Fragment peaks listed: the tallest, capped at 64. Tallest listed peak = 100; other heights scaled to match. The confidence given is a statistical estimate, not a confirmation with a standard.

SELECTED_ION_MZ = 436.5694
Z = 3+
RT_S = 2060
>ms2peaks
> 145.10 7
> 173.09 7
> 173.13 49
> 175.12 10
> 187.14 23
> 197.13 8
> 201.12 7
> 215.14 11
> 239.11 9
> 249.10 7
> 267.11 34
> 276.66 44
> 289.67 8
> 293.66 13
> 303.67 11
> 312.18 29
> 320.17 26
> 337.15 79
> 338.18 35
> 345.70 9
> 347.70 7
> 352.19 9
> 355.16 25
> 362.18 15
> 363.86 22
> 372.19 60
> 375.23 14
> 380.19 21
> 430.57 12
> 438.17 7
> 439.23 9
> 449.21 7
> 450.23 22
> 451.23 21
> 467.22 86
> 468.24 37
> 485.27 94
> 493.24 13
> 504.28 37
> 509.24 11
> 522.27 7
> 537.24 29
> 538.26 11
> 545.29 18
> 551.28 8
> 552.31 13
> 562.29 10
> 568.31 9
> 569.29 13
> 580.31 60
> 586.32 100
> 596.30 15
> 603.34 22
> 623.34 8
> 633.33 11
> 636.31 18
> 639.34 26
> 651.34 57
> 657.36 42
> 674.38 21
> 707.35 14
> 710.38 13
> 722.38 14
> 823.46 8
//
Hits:
- SIHELAATLD(-h2o)QK, probability 0.85
Modified residues: dehydration on D10; Precursor mass error: -1.3 ppm; Measured neutral mass: 1306.686 Da
Identified fragments: 145.10 internal AT-28, 173.09 internal AT, 173.13 a2, 187.14 internal TL-28, 197.13 internal TL-18, 201.12 b2, 215.14 internal TL, 239.11 internal HE-28, 249.10 internal HE-18, 267.11 internal HE, 293.66 y5^2, 320.17 b3-18, 338.18 b3, 355.16 y3-17, 362.18 internal IHE-18, 372.19 y3, 380.19 internal IHE, 430.57 precursor-18^3, 439.23 a4, 449.21 b4-18, 451.23 internal HELA, 467.22 b4, 485.27 y4, 545.29 y10-18^2, 552.31 a5, 562.29 b5-18, 568.31 y5-18, 569.29 y5-17, 580.31 b5, 586.32 y5, 633.33 b6-18, 639.34 y6-18, 651.34 b6, 657.36 y6, 710.38 y7-18, 722.38 b7, 823.46 y8-18

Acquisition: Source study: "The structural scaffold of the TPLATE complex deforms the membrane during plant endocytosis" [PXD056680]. The sample is from Arabidopsis thaliana. The proteins underwent trypsin digestion.